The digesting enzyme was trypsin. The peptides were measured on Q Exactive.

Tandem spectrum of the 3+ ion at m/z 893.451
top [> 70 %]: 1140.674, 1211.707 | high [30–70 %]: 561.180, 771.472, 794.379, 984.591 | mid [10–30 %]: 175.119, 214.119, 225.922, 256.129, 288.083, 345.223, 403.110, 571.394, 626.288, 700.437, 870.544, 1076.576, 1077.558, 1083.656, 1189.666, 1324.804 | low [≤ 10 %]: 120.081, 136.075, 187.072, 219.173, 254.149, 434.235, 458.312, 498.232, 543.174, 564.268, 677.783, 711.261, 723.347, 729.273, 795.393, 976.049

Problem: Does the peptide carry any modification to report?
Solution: No modification to report.

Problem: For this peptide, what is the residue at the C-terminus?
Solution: Arginine [R].

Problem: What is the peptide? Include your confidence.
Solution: DGDDASPAPSAAGNQLAGVNVAELLVAR
Probability correct: 0.99

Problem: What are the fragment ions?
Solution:
y1	175.119
y3	345.223
y4	458.312
y5	571.394
y6	700.437
y7	771.472
y8	870.544
y9	984.591
y10	1083.656
y11	1140.674
y12	1211.707
y13	1324.804
b3	288.083
b4	403.110
b6	561.180
b8	729.273
b6-H2O	543.174
b8-H2O	711.261
DA internal	187.072
VN internal	214.119
ASP internal	256.129
PSAAGN internal	498.232

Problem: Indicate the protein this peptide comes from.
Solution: Ribonuclease (A0A3Q7FU74), residues 483 to 510.

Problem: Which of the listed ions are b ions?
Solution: b3, b4, b6 and b8.

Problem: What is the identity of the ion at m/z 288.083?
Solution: The annotation at m/z 288.083 is b3, which stands for the first 3 residues (DGD), charge 1+.